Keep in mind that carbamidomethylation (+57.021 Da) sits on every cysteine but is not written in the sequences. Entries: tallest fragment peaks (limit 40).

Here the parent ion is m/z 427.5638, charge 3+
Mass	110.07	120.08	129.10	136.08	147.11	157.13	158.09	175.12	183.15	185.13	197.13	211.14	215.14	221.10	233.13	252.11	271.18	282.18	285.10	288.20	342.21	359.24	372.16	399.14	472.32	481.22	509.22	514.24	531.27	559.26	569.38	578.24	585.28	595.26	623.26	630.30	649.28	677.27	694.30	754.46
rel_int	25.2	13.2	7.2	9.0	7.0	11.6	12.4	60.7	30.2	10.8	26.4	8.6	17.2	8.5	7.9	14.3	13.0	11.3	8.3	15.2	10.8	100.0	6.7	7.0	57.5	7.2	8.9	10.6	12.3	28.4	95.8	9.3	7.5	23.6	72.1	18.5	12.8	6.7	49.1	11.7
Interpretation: EIM[Oxidation]HNAPIALR, 99%
Chemical formula: C55H93N17O16S
Explained intensity: 75%
Bonds covered: 6 of 10
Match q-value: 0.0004
Observed mass: 1279.670 Da
Order not shown by the fragments: E1-H4, N5-A6
Annotation: 110.07: Imm-H | 157.13: int IA-CO | 158.09: y1-NH3 | 175.12: y1 | 183.15: int PI-CO | 185.13: int IA | 211.14: int PI | 215.14: a2 | 252.11: int HN | 271.18: y2-NH3 | 282.18: int API | 285.10: int M[Oxidation]H | 288.20: y2 | 342.21: y3-NH3 | 359.24: y3 | 372.16: b3-H2O | 399.14: int M[Oxidation]HN | 472.32: y4 | 509.22: b4-H2O | 569.38: y5 | 623.26: b5-H2O | 694.30: b6-H2O | 754.46: y7

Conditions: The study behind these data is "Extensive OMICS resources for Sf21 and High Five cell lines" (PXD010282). The study covers Spodoptera frugiperda and Trichoplusia ni. Conditions of this sample: strain: Sf21; material: cells; extract: tryptic peptides, high pH reversed-phase prefractionated; method: MaxQuant Andromeda peak list, HCD FTMS. The protease here was trypsin. Where isotope peaks gave a fragment's charge, it was converted to its singly charged m/z.